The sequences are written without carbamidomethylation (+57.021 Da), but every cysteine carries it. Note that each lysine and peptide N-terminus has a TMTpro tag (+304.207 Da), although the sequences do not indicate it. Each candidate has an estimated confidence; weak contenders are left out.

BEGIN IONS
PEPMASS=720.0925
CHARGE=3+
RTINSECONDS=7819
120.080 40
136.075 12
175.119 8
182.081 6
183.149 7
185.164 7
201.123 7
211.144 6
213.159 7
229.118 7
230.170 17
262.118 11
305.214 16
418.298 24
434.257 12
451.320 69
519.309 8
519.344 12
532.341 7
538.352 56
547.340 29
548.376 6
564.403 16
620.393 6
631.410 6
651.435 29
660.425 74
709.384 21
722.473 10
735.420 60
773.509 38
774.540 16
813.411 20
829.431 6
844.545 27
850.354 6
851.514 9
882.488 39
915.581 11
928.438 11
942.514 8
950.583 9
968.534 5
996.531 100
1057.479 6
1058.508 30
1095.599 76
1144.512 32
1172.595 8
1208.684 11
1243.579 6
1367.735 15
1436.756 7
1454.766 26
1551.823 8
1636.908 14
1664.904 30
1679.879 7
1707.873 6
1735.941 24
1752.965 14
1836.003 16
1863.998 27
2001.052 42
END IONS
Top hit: LTTDFNVIVQ[Deamidated]ALSK (very high)
PTMs: deamidation on Q10; Intensity explained: 47%; Cleavages seen: 13 of 13; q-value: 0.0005; Protein match: Lupus La protein homolog (Ssb, P32067); Position in protein: 61-74; Order not shown by the fragments: none
Peak assignments: 451.320 [y1]; 538.352 [y2]; 651.435 [y3]; 722.473 [y4]; 851.514 [y5]; 950.583 [y6]; 532.341 [y7++]; 418.298 [b1]; 519.344 [b2]; 620.393 [b3]; 735.420 [b4]; 882.488 [b5]; 996.531 [b6]; 1095.599 [b7]; 1208.684 [b8]; 968.534 [a6]; 185.164 [internal-VI-CO]; 201.123 [internal-LS]; 213.159 [internal-VI]; 229.118 [internal-VQ[Deamidated]]; 262.118 [internal-FN]; 120.080 [immonium F]; 305.214 [intact tag]

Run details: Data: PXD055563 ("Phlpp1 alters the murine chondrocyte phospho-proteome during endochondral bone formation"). Derived from Mus musculus. The proteins underwent trypsin digestion. Spectra from Orbitrap Fusion Lumos.